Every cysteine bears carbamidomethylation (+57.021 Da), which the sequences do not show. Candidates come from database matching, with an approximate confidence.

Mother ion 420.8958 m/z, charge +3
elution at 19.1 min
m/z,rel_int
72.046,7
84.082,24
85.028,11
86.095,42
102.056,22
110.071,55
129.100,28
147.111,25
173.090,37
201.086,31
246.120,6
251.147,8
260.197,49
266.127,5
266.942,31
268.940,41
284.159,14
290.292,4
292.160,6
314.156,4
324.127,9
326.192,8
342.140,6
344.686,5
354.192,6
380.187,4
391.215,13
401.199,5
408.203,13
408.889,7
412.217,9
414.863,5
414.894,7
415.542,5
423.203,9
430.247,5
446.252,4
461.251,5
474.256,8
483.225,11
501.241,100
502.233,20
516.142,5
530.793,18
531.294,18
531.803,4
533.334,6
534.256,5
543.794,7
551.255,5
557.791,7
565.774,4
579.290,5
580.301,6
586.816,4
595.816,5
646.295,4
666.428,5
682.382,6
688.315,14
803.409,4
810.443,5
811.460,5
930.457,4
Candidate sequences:
1) AELHQVHADIK | very high
Formula: C55H89N17O17
Monoisotopic mass: 1259.6622 Da
Mass error: +2.6 ppm
Matched intensity: 62%
Cleavages seen: 8 of 10
From protein: Protein FLX-like 1 (L484_017501, W9R1J6)
Position in protein: 134-144
Order not fixed by the main ion series: A1-E2, A8-D9
Labelled peaks: 147.11 -> y1 | 260.20 -> y2 | 446.25 -> y4 | 292.16 -> y5++ | 682.38 -> y6 | 810.44 -> y7 | 474.26 -> y8++ | 530.79 -> y9++ | 201.09 -> b2 | 579.29 -> b5 | 408.20 -> b7++ | 501.24 -> b9++ | 557.79 -> b10++ | 129.10 -> y1-H2O | 930.46 -> y8-NH3 | 586.82 -> y10-NH3++ | 173.09 -> a2 | 414.89 -> parent-H2O+++ | 251.15 -> internal LH | 324.13 -> internal HAD | 84.08 -> immonium K-NH3 | 86.10 -> immonium L/I | 102.06 -> immonium E | 110.07 -> immonium H | 531.29 -> y9++ isotope

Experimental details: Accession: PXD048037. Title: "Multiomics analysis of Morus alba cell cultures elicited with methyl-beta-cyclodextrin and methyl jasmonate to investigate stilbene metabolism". Species: Morus alba. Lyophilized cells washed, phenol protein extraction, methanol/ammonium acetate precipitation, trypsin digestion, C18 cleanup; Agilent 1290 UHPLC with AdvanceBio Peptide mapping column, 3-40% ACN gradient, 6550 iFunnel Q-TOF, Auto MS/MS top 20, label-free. Sample conditions: material: suspension culture cells; extract: total protein, phenol extraction, tryptic digest. Cleavage enzyme: trypsin. MS/MS on 6550 iFunnel Q-TOF LC/MS, fragmentation by CID.